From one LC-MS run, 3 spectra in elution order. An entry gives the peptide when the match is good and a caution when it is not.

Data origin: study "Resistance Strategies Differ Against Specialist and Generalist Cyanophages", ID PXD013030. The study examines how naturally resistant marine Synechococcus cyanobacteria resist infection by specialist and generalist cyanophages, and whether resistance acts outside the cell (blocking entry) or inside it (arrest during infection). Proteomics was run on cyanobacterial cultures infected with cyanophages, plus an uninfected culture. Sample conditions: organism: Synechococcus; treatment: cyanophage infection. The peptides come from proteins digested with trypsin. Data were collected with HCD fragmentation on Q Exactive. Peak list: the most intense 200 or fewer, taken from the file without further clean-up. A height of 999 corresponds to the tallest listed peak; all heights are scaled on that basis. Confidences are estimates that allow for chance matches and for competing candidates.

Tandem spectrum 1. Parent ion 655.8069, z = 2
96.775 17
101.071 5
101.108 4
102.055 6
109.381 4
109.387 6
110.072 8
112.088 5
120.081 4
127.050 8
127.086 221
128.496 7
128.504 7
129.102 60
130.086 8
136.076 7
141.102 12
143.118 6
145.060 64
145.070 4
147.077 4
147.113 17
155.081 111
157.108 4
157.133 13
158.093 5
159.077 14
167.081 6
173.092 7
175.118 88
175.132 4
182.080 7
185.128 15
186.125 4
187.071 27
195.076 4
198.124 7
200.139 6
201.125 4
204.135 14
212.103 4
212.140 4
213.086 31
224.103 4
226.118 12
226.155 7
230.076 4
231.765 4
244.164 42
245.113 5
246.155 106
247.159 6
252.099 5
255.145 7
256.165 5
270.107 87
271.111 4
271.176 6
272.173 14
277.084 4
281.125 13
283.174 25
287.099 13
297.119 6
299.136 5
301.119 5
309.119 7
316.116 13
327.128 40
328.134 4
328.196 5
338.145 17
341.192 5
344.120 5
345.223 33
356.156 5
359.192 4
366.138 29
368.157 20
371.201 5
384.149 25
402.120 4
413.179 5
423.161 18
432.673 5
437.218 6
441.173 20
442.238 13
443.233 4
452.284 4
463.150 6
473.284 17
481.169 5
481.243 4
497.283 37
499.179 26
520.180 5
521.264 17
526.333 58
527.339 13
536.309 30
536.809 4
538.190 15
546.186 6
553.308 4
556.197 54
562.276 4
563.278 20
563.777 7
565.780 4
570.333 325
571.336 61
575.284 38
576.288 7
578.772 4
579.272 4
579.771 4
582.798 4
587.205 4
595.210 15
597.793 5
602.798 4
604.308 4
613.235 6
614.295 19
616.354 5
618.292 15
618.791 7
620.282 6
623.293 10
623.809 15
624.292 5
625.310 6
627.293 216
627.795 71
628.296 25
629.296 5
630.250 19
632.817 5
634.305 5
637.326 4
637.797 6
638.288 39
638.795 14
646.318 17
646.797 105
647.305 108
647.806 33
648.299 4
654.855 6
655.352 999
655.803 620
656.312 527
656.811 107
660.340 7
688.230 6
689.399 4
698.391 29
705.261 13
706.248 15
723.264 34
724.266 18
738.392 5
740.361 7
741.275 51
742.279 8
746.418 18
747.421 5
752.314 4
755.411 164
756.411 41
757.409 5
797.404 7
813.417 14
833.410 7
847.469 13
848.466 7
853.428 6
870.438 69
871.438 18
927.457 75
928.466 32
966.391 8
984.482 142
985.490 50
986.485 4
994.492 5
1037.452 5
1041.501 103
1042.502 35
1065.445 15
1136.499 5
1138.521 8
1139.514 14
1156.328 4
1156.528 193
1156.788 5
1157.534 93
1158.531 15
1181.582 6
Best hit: DAEM(ox)TGYPGKPK picked at isotope +1
Confidence in the match: moderate, 80%
Not ruled out: n/a
Marked peaks: [(147.113, "y1"), (244.164, "y2"), (526.333, "y5"), (689.399, "y6"), (746.418, "y7"), (847.469, "y8"), (994.492, "y9"), (562.276, "y10(2+)"), (597.793, "y11(2+)"), (187.071, "b2"), (316.116, "b3"), (463.150, "b4"), (129.102, "y1-H2O"), (130.086, "y1-NH3"), (226.155, "y2-H2O"), (546.186, "b5-H2O"), (159.077, "a2"), (646.797, "precursor-NH3(2+)"), (101.108, "immonium K"), (102.055, "immonium E"), (136.076, "immonium Y"), (527.339, "y5 M+1"), (747.421, "y7 M+1"), (848.466, "y8 M+1")]

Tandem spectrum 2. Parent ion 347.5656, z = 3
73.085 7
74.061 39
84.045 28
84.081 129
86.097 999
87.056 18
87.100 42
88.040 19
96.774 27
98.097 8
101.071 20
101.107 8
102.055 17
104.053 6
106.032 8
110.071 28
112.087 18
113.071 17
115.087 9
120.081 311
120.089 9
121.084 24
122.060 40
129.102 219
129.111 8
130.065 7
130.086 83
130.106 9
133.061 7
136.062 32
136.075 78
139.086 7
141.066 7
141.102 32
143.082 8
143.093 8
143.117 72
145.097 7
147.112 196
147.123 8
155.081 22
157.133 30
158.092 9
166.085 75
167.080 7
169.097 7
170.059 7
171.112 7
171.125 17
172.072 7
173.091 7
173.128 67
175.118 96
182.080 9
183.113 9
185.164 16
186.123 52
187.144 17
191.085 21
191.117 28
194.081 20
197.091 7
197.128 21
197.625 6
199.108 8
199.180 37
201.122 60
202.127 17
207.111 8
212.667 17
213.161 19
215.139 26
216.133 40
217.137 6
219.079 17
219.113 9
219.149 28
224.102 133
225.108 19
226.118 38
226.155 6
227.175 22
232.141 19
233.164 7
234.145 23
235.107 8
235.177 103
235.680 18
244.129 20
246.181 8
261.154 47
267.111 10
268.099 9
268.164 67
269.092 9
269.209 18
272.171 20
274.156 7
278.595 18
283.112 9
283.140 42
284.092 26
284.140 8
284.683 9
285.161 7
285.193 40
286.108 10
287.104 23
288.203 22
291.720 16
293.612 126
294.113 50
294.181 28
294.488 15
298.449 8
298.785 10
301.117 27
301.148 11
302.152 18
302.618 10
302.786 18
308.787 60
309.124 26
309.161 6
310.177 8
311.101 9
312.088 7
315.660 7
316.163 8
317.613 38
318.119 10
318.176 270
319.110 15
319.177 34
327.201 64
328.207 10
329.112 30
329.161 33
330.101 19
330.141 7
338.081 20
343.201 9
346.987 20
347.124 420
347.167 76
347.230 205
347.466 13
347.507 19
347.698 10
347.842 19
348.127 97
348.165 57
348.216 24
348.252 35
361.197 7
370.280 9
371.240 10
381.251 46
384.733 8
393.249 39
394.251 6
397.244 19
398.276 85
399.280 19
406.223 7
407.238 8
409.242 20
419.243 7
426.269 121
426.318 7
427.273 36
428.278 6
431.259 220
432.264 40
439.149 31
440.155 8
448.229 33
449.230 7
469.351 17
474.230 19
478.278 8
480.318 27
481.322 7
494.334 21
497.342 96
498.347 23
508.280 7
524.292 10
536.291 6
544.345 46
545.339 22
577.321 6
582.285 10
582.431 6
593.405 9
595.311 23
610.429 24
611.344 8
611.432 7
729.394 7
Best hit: VK(cam)LVLIGNK
Confidence in the match: weak, 40%
Not ruled out: (cam)-VKLVLIGNK (very weak, 35%)
The doubt is over which residue is modified.
Marked peaks (first sequence): [(147.112, "y1"), (74.061, "y1(2+)"), (261.154, "y2"), (318.176, "y3"), (431.259, "y4"), (216.133, "y4(2+)"), (544.345, "y5"), (285.193, "b2"), (398.276, "b3"), (497.342, "b4"), (610.429, "b5"), (129.102, "y1-H2O"), (130.086, "y1-NH3"), (244.129, "y2-NH3"), (301.148, "y3-NH3"), (268.164, "b2-NH3"), (381.251, "b3-NH3"), (480.318, "b4-NH3"), (593.405, "b5-NH3"), (370.280, "a3"), (469.351, "a4"), (582.431, "a5"), (143.117, "internal-IG-CO"), (171.112, "internal-IG"), (172.072, "internal-GN"), (185.164, "internal-LV-CO"), (199.180, "internal-LI-CO"), (213.161, "internal-LV"), (227.175, "internal-LI"), (84.081, "immonium K-NH3"), (86.097, "immonium L/I"), (87.056, "immonium N"), (101.107, "immonium K"), (87.100, "immonium L/I M+1"), (319.177, "y3 M+1"), (399.280, "b3 M+1"), (432.264, "y4 M+1"), (481.322, "b4-NH3 M+1"), (498.347, "b4 M+1"), (611.432, "b5 M+1")]

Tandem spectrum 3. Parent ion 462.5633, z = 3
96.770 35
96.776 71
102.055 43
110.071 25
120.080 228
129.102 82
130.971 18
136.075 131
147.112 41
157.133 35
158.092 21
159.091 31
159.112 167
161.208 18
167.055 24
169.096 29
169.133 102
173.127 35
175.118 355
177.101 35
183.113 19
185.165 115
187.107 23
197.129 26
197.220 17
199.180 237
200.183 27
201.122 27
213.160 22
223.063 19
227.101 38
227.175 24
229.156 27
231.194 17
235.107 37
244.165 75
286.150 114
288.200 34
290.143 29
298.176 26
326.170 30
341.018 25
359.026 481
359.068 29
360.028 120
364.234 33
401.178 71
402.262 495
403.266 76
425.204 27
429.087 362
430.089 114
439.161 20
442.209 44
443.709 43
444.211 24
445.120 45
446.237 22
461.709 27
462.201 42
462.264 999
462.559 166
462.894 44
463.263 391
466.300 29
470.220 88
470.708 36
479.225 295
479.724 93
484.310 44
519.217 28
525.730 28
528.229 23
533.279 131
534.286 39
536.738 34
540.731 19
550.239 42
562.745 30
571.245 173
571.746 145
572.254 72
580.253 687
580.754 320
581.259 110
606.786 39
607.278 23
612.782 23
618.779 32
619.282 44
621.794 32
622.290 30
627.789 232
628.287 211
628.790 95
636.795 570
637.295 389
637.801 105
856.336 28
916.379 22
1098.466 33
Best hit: ILSDAFGLINER with a calcium ion in place of two protons (+37.947 Da); the site is not settled
Confidence in the match: moderate, 80%
Not ruled out: n/a
Marked peaks: [(175.118, "y1"), (443.709, "y7(2+)"), (479.225, "y8(2+)"), (536.738, "y9(2+)"), (580.253, "y10(2+)"), (636.795, "y11(2+)"), (227.175, "b2"), (158.092, "y1-NH3"), (470.220, "y8-H2O(2+)"), (470.708, "y8-NH3(2+)"), (528.229, "y9-NH3(2+)"), (571.245, "y10-H2O(2+)"), (627.789, "y11-H2O(2+)"), (199.180, "a2"), (462.559, "precursor(3+)"), (173.127, "internal-LS-CO"), (183.113, "internal-LS-H2O"), (201.122, "internal-LS"), (120.080, "immonium F"), (200.183, "a2 M+1"), (444.211, "y7(2+) M+1"), (462.894, "precursor(3+) M+1"), (479.724, "y8(2+) M+1"), (571.746, "y10-H2O(2+) M+1"), (580.754, "y10(2+) M+1"), (581.259, "y10(2+) M+2"), (628.287, "y11-H2O(2+) M+1"), (628.790, "y11-H2O(2+) M+2"), (637.295, "y11(2+) M+1"), (637.801, "y11(2+) M+2")]